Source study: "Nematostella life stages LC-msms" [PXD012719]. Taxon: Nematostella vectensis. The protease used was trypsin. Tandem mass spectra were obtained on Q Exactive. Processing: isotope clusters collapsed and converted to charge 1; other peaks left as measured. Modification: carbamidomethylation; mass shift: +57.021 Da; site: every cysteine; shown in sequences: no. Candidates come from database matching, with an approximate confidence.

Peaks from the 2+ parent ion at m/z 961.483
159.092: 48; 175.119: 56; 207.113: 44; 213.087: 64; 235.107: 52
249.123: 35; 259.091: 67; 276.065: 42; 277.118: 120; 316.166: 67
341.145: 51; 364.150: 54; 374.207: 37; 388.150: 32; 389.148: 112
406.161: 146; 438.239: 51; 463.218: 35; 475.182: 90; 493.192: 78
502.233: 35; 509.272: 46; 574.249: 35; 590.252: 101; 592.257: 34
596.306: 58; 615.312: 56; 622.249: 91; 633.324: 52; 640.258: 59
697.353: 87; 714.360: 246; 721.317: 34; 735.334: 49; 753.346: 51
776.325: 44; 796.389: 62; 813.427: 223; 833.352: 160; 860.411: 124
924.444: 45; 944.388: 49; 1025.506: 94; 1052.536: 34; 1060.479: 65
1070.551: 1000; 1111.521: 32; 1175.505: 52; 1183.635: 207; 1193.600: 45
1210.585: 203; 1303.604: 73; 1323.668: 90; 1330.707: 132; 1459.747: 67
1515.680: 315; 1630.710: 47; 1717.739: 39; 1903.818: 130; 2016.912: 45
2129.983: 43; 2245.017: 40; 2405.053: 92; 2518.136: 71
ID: VSFEEFLPIYTSAYQK (secure)
Mods: none
Monoisotopic mass: 1920.9509 Da
Matched intensity: 41%
Backbone bonds with an ion: 9 of 15
Taxon: Nematostella vectensis
Order not shown by the fragments: V1-E4, P8-I9, Y14-K16
Annotated peaks: b3-H2O 316.17, SFE internal 364.15, PIY internal 374.21, FEE-H2O internal 388.15, FEE internal 406.16, y3 438.24, b4 463.22, SFEE internal 493.19, y4 509.27, b5-H2O 574.25, b5 592.26, y5 596.31, PIYTSA internal 633.32, y6 697.35, b6-H2O 721.32, y7 860.41, y9-H2O 1052.54, y9 1070.55, y10 1183.64, y11 1330.71, y12 1459.75